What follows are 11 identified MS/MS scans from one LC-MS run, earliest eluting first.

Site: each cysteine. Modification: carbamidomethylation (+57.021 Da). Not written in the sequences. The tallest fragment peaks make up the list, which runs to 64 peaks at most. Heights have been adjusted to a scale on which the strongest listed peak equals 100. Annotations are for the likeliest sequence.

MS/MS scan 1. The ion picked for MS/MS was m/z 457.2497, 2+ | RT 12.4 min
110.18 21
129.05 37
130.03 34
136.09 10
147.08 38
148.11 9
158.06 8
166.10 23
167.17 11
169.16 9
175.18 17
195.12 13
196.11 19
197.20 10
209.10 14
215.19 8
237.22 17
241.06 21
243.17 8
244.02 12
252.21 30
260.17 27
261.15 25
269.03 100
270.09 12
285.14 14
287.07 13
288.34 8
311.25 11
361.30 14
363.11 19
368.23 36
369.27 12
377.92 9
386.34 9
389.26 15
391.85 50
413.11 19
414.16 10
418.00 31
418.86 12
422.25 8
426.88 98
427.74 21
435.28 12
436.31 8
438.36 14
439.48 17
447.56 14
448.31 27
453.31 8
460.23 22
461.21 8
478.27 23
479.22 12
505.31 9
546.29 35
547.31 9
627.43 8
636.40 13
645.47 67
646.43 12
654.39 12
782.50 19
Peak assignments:
- 110.18: H immonium
- 129.05: y1-H2O
- 147.08: y1
- 241.06: a2
- 243.17: y2-NH3
- 260.17: y2
- 269.03: b2
- 361.30: y3
- 368.23: b3
- 369.27: b3 iso1
- 391.85: y7^2+
- 448.31: precursor-H2O^2+
- 546.29: y5
- 547.31: y5 iso1
- 645.47: y6
- 646.43: y6 iso1
- 654.39: b6
- 782.50: y7
Leading candidate: MHVGQTIK (confidence 99%)
Calculated monoisotopic mass: 912.4851 Da
Error: -0.3 ppm

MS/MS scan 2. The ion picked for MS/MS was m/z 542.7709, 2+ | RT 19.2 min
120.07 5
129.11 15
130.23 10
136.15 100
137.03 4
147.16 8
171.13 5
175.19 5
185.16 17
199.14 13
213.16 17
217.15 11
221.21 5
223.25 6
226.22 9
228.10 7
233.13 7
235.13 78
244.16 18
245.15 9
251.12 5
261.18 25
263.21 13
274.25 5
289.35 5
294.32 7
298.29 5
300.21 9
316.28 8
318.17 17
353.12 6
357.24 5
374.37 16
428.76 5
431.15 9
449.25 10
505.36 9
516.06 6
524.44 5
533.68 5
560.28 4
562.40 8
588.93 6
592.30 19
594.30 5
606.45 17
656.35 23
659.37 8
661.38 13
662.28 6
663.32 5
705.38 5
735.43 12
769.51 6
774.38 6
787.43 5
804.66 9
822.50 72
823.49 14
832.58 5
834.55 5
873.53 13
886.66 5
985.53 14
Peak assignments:
- 129.11: y1-H2O
- 136.15: Y immonium
- 147.16: y1
- 235.13: a2
- 244.16: y2-NH3
- 261.18: y2
- 263.21: b2
- 357.24: y3-NH3
- 374.37: y3
- 505.36: y4
- 562.40: b5-H2O
- 606.45: y5
- 735.43: y6
- 822.50: y7
- 823.49: y7 iso1
- 985.53: y8
Leading candidate: VYSETMINK (confidence 99%)
Calculated monoisotopic mass: 1083.5270 Da
Error: +0.2 ppm

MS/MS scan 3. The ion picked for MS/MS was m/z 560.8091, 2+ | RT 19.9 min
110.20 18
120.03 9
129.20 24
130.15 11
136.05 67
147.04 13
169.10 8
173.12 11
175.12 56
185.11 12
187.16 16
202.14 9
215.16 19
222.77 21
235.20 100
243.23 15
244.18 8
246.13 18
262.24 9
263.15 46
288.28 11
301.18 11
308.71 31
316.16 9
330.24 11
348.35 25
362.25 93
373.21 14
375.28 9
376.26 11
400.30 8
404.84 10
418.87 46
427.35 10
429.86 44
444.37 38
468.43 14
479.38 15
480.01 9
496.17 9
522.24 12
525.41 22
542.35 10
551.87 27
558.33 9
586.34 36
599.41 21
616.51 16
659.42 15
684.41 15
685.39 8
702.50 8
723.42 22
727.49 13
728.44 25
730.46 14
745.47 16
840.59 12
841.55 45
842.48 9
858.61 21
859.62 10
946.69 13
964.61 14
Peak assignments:
- 175.12: y1
- 235.20: a2
- 263.15: b2
- 308.71: y5^2+
- 348.35: a3
- 373.21: y6^2+
- 376.26: b3
- 427.35: y3-NH3
- 429.86: y7^2+
- 444.37: y3
- 479.38: y8^2+
- 542.35: y4-NH3
- 551.87: precursor-H2O^2+
- 599.41: y5-NH3
- 616.51: y5
- 659.42: b6-H2O
- 728.44: y6-NH3
- 745.47: y6
- 841.55: y7-NH3
- 842.48: y7-NH3 iso1
- 858.61: y7
- 859.62: y7 iso1
- 946.69: b8
Leading candidate: YVIEGDLRR (confidence 99%)
Calculated monoisotopic mass: 1119.6037 Da
Error: -0.0 ppm

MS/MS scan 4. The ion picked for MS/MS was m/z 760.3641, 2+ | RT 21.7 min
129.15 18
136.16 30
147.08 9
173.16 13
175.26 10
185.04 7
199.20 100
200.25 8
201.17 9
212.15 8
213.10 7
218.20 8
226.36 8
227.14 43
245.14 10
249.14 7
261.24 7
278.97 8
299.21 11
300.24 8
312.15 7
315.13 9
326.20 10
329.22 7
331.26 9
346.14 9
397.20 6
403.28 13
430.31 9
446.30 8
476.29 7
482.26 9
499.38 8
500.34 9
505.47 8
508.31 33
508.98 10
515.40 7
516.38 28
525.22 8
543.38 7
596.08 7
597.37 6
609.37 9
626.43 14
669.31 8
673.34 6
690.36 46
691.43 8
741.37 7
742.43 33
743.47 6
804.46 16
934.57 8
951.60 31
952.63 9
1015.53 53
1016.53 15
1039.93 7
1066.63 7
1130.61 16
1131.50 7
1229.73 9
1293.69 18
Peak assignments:
- 129.15: y1-H2O
- 136.16: Y immonium
- 147.08: y1
- 199.20: a2
- 227.14: b2
- 261.24: y2
- 446.30: y4
- 505.47: b4
- 508.31: y9^2+
- 673.34: y6-NH3
- 690.36: y6
- 691.43: y6 iso1
- 804.46: y7
- 1015.53: y9
- 1016.53: y9 iso1
- 1130.61: y10
- 1131.50: y10 iso1
- 1293.69: y11
Leading candidate: LIYDPNNPM(ox)ANNK (confidence 99%)
Calculated monoisotopic mass: 1518.7137 Da
Error: -0.0 ppm

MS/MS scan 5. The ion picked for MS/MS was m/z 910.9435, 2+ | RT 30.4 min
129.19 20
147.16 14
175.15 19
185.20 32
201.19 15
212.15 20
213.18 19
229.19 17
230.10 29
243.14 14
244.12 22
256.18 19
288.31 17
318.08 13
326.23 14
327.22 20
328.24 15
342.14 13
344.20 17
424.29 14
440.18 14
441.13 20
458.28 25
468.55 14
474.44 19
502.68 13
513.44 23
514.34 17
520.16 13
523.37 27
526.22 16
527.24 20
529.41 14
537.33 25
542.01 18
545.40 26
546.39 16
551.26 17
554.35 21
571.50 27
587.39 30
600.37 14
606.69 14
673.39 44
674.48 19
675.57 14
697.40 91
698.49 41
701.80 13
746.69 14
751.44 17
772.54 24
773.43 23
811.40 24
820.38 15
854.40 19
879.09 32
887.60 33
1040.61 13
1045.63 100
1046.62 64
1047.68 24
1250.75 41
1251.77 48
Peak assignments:
- 129.19: y1-H2O
- 147.16: y1
- 212.15: b2-H2O
- 230.10: b2
- 326.23: b3-H2O
- 327.22: b3-NH3
- 344.20: b3
- 440.18: b4-H2O
- 441.13: b4-NH3
- 458.28: b4
- 554.35: b5-NH3
- 571.50: b5
- 600.37: y5
- 697.40: y6
- 698.49: y6 iso1
- 811.40: y7
- 1250.75: y11
Leading candidate: NDNNLPNDINPPDLQK (confidence 99%)
Calculated monoisotopic mass: 1819.8701 Da
Error: +1.3 ppm

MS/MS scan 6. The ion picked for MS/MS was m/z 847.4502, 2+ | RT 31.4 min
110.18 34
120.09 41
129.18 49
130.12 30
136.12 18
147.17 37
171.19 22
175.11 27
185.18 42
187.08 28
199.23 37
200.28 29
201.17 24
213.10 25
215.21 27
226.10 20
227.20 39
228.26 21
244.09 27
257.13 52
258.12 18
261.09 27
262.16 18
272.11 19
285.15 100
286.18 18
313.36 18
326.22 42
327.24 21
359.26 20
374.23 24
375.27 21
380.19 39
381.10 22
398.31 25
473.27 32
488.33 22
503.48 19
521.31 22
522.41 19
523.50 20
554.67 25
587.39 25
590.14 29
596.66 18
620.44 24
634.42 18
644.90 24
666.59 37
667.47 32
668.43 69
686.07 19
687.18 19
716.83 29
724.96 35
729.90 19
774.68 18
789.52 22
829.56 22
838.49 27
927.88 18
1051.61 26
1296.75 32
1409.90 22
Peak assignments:
- 120.09: F immonium
- 129.18: y1-H2O
- 147.17: y1
- 257.13: a2
- 285.15: b2
- 359.26: y3
- 380.19: b3-H2O
- 398.31: b3
- 488.33: y4
- 668.43: b11^2+
- 724.96: b12^2+
- 774.68: b13^2+
- 838.49: precursor-H2O^2+
- 1051.61: b9-H2O or y9-NH3
- 1296.75: y11
- 1409.90: y12
Leading candidate: HFILDENLSHEIVK (confidence 90%)
Calculated monoisotopic mass: 1692.8835 Da
Error: +1.4 ppm

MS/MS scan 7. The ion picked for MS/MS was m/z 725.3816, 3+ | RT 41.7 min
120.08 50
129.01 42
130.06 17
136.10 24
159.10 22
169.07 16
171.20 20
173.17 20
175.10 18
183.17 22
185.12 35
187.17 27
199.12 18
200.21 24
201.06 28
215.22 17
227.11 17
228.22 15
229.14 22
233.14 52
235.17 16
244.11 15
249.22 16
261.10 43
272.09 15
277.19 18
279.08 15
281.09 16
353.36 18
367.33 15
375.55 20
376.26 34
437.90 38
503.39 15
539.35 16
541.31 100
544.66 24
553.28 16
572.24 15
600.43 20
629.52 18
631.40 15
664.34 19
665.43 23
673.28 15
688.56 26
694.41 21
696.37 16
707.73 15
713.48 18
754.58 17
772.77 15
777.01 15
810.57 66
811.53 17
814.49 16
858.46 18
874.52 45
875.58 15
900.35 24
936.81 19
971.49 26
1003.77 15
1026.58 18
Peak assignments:
- 159.10: W immonium
- 175.10: y1
- 200.21: a2
- 437.90: y7^2+
- 664.34: y5
- 858.46: b7
- 874.52: y7
- 875.58: y7 iso1
- 971.49: b8
Leading candidate: NLDKNWSILSEPIQTIM(ox)R (confidence 90%)
Calculated monoisotopic mass: 2173.1201 Da
Error: +1.3 ppm

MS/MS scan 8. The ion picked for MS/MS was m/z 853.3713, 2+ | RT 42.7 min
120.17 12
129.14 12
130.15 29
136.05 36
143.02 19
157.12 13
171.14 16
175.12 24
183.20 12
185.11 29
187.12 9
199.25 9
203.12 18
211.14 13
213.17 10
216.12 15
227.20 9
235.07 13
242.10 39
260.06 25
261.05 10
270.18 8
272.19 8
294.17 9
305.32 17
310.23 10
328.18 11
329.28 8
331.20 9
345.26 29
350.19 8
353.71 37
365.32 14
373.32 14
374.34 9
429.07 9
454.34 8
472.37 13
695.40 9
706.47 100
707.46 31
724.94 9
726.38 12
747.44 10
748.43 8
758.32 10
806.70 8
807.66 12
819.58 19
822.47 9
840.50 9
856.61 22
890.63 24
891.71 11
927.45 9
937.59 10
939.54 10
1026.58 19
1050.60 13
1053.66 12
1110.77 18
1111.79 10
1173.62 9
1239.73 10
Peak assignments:
- 120.17: F immonium
- 129.14: y1-H2O
- 130.15: y1-NH3
- 199.25: b2-NH3
- 216.12: b2
- 294.17: y2
- 331.20: b3
- 365.32: y3
- 429.07: b4-NH3
- 726.38: y6
- 939.54: y8
- 1026.58: y9
- 1173.62: y10
Leading candidate: TNDDSFSNVMTEAFK (confidence 90%)
Calculated monoisotopic mass: 1704.7301 Da
Error: -1.2 ppm

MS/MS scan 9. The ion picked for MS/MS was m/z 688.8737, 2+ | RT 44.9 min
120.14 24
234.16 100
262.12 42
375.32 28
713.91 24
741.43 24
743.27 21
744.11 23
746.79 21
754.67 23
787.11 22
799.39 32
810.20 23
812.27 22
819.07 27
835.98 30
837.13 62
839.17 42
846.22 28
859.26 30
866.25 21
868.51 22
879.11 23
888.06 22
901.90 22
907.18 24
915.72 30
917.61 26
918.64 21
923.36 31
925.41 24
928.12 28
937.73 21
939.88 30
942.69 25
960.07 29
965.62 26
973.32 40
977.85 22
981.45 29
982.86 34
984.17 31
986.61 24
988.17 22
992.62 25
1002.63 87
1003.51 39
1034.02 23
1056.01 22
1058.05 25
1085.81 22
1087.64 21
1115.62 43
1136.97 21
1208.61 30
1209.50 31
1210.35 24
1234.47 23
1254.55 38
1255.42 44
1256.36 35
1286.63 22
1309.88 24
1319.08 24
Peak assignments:
- 120.14: F immonium
- 234.16: a2
- 262.12: b2
- 375.32: b3
- 915.72: y8
- 1002.63: y9
- 1003.51: y9 iso1
- 1115.62: y10
Leading candidate: NFISLQDLDLAK (confidence 90%)
Calculated monoisotopic mass: 1375.7347 Da
Error: -1.4 ppm

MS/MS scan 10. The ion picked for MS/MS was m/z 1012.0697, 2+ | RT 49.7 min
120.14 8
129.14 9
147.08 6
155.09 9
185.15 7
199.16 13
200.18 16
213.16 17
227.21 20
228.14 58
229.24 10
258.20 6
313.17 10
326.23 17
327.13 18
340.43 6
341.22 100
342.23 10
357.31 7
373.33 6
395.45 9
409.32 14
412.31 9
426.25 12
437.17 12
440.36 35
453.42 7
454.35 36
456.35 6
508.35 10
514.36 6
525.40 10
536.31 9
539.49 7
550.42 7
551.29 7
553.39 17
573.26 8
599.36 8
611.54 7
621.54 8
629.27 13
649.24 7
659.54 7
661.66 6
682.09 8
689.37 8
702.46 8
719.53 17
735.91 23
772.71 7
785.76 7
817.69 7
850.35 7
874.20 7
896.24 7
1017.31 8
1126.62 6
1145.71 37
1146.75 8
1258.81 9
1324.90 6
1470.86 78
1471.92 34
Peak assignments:
- 129.14: y1-H2O
- 147.08: y1
- 200.18: a2
- 228.14: b2
- 313.17: a3
- 341.22: b3
- 437.17: b4-NH3
- 454.35: b4
- 525.40: a5
- 536.31: b5-NH3
- 553.39: b5
- 573.26: y11^2+
- 702.46: y7-NH3
- 719.53: y7
- 735.91: y14^2+
- 785.76: y15^2+
- 1145.71: y11
- 1146.75: y11 iso1
- 1258.81: y12
- 1470.86: y14
- 1471.92: y14 iso1
Leading candidate: INILVPDLPESISDATVVK (confidence 90%)
Calculated monoisotopic mass: 2022.1249 Da
Error: -0.0 ppm

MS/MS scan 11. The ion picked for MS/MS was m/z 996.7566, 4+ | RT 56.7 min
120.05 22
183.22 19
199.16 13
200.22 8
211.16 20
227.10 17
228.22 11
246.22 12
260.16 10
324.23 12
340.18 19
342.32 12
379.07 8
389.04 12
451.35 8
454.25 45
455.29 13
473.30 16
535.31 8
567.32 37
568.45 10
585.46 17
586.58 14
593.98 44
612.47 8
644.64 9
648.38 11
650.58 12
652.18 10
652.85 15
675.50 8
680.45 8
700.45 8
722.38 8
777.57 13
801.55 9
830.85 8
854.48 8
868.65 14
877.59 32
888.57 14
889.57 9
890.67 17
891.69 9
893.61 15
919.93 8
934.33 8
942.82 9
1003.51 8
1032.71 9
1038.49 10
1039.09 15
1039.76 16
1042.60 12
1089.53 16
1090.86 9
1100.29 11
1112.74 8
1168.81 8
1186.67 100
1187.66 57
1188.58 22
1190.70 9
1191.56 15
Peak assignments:
- 120.05: F immonium
- 246.22: y2
- 260.16: b3
- 473.30: y4
- 535.31: b5
- 593.98: y11^2+
- 648.38: b6
- 650.58: y12^2+
- 700.45: y6
- 801.55: y7
- 888.57: y8
- 889.57: y8 iso1
- 1003.51: b19^2+
- 1038.49: y19^2+
- 1089.53: y10
- 1186.67: y11
- 1187.66: y11 iso1
- 1190.70: b11
Leading candidate: DGSFQLDQNGQLVTNSGFPIIPEINIPSNSTNINIAR (confidence 90%)
Calculated monoisotopic mass: 3983.0025 Da
Error: -1.3 ppm

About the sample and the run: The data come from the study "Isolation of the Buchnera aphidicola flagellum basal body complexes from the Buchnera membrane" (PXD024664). The specimen is from Buchnera aphidicola str. APS (Acyrthosiphon pisum). Tests a procedure to isolate flagellum basal body complexes from the membrane of the aphid endosymbiont Buchnera aphidicola. Samples were taken at five successive purification steps (lysate, pH 10, first spin, third spin, final pellet) and analysed by proteomics to follow the enrichment of flagellum-related proteins. Sample details: strain: APS (symbiont of Acyrthosiphon pisum); material: Buchnera cells isolated from pea aphids; host: Acyrthosiphon pisum line LSR1, 4th instar. Proteins were subjected to digestion with trypsin. These spectra were measured on Orbitrap Fusion. Expect fragment mass errors of up to 0.5 m/z.